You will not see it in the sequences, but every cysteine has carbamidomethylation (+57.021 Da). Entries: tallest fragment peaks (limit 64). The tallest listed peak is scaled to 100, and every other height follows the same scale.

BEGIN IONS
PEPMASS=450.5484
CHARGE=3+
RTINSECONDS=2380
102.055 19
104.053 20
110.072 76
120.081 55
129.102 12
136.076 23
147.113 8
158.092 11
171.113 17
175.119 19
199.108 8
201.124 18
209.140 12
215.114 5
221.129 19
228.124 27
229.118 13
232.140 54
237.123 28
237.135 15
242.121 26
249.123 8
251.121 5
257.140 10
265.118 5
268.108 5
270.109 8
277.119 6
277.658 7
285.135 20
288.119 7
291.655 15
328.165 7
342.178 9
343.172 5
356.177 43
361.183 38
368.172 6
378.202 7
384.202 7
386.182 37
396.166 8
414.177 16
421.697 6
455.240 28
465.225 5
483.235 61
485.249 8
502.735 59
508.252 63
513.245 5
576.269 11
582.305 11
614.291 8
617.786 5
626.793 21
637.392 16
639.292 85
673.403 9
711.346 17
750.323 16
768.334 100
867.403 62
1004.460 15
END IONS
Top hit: PTFHVEMFEGR
Assignment confidence: confident
Close rivals: none found
Modified residues: none; Error: -0.0 ppm; Bonds covered: 10 of 10; Observed mass: 1348.623 Da; Stretches of unproven order: none
Fragment matches: 102.055 = E immonium; 104.053 = M immonium; 110.072 = H immonium; 120.081 = F immonium; 158.092 = y1-NH3; 171.113 = a2; 175.119 = y1; 199.108 = b2; 201.124 = internal-VE-CO; 209.140 = internal-HV-CO; 215.114 = y2-NH3; 221.129 = internal-TF-CO; 229.118 = internal-VE; 232.140 = y2; 237.135 = internal-HV; 242.121 = b4 2+; 249.123 = internal-TF; 257.140 = internal-FH-CO; 277.119 = internal-FE; 285.135 = internal-FH; 291.655 = b5 2+; 328.165 = b3-H2O; 343.172 = y3-H2O; 356.177 = b6 2+; 361.183 = y3; 368.172 = internal-TFH-H2O; 384.202 = internal-FHV; 386.182 = internal-TFH; 421.697 = b7 2+; 455.240 = a4; 465.225 = b4-H2O; 483.235 = b4; 485.249 = internal-TFHV; 502.735 = y8 2+; 508.252 = y4; 513.245 = internal-FHVE; 576.269 = y9 2+; 582.305 = b5; 617.786 = y10-H2O 2+; 626.793 = y10 2+; 639.292 = y5; 711.346 = b6; 750.323 = y6-H2O; 768.334 = y6; 867.403 = y7; 1004.460 = y8

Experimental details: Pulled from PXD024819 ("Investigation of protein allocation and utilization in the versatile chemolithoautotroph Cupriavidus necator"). Sample organism: Cupriavidus necator H16. Experimental condition: strain: H16 (DSM 428); genome: GCA_000009285.2; material: whole cells; setting: chemostat steady state; medium: minimal medium, ammonium limitation (fructose carbon source); dilution rate: 0.20 per hour. Enzyme used for proteolysis: trypsin. Fragmentation was carried out by HCD, with Q Exactive HF as the instrument.